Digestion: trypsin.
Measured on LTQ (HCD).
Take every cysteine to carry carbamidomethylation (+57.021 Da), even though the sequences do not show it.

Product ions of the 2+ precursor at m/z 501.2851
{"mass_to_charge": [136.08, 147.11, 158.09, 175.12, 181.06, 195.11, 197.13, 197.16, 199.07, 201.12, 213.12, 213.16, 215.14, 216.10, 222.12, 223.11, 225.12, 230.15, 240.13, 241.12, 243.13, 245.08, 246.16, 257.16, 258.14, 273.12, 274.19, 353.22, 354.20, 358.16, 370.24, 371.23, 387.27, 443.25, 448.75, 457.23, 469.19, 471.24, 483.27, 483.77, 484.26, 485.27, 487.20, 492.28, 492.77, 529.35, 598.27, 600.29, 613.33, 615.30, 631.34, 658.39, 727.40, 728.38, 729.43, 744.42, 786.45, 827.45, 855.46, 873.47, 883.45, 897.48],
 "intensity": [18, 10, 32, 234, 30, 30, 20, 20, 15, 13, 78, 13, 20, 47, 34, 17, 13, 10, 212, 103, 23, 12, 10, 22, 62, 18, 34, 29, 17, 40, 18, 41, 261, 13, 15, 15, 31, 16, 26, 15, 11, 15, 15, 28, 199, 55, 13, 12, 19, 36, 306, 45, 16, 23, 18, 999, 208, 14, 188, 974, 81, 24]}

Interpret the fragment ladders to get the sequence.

The precursor sits at m/z 501.2851 with charge 2+, so the neutral mass is 1000.556 Da.

y series, C-terminal residue first, counted from water plus a proton (19.018):
y1 175.12: +156.10 = R
y2 274.19: +99.07 = V
y3 387.27: +113.08 = L/I
y5 631.34: +244.07 = a gap (could be D + E, or M(+15.99) + P, in either order)
y6 744.42: +113.08 = L/I
y7 873.47: +129.05 = E
MH+ - last y ion: 128.09 = K

b ions: N-terminus first, starting mass one proton (1.007):
b2 258.14: +257.13 = a gap (could be A + W, or E + K, or R + T, in either order)
b3 371.23: +113.09 = L/I
b5 615.30: +244.07 = a gap (could be D + E, or M(+15.99) + P, in either order)
b6 728.38: +113.08 = L/I
b7 827.45: +99.07 = V
(MH+ - H2O) less the final b ion: 156.10 = R

The steps fix KEL[244.07]LVR, where a mass stands for residues that they leave open. Each L may be isoleucine.

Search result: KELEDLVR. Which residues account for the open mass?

ED weighs 244.070, for the gap of 244.07.
The whole peptide comes to 1000.555 Da, against 1000.556 measured.

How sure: very strong
Assigned peaks: 175.12 -> y1, 274.19 -> y2, 387.27 -> y3, 631.34 -> y5, 744.42 -> y6, 873.47 -> y7, 258.14 -> b2, 371.23 -> b3, 615.30 -> b5, 728.38 -> b6, 827.45 -> b7, 158.09 -> y1-NH3, 257.16 -> y2-NH3, 370.24 -> y3-NH3, 485.27 -> y4-NH3, 613.33 -> y5-H2O, 727.40 -> y6-NH3, 855.46 -> y7-H2O, 240.13 -> b2-H2O, 241.12 -> b2-NH3, 353.22 -> b3-H2O, 354.20 -> b3-NH3, 598.27 -> b5-NH3, 230.15 -> a2, 492.28 -> precursor-H2O^2, 492.77 -> precursor-NH3^2, 213.16 -> LV internal, 215.14 -> EL-CO internal, 225.12 -> EL-H2O internal, 243.13 -> EL internal, 245.08 -> ED internal, 358.16 -> LED internal, 457.23 -> EDLV internal, 471.24 -> LEDL internal, 487.20 -> ELED internal